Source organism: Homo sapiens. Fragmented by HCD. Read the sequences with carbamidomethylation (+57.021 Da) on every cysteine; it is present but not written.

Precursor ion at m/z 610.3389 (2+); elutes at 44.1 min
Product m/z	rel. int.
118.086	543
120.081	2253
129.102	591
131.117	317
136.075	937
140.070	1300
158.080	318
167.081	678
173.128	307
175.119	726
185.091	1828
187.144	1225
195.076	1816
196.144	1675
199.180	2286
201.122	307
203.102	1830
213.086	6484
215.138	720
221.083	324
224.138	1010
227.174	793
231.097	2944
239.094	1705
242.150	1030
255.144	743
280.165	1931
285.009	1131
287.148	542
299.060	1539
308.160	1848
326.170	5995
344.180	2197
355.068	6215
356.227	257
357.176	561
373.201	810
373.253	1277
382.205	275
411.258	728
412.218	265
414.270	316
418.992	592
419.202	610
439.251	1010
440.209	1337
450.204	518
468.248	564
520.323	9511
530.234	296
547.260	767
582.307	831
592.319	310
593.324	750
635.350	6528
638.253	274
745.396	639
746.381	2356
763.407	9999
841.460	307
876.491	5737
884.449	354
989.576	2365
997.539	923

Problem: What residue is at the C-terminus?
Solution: Valine, written V.

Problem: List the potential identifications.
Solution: ETLLQDFRVV - 99%

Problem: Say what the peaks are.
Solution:
* 118.086 = y1
* 120.081 = imm. F
* 187.144 = TL-CO internal
* 199.180 = LL-CO internal
* 203.102 = a2
* 213.086 = b2-H2O
* 215.138 = TL internal
* 227.174 = LL internal
* 231.097 = b2
* 242.150 = LQ internal
* 326.170 = b3-H2O
* 344.180 = b3
* 356.227 = y3-NH3
* 357.176 = LQD internal
* 373.201 = y6-H2O++
* 373.253 = y3
* 382.205 = y6++
* 419.202 = DFR internal
* 439.251 = b4-H2O
* 520.323 = y4
* 547.260 = QDFR internal
* 635.350 = y5
* 745.396 = y6-H2O
* 746.381 = y6-NH3
* 763.407 = y6
* 876.491 = y7
* 989.576 = y8

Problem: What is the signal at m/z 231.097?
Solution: The identity of the m/z 231.097 peak is b2: the first 2 residues (ET), charge 1+.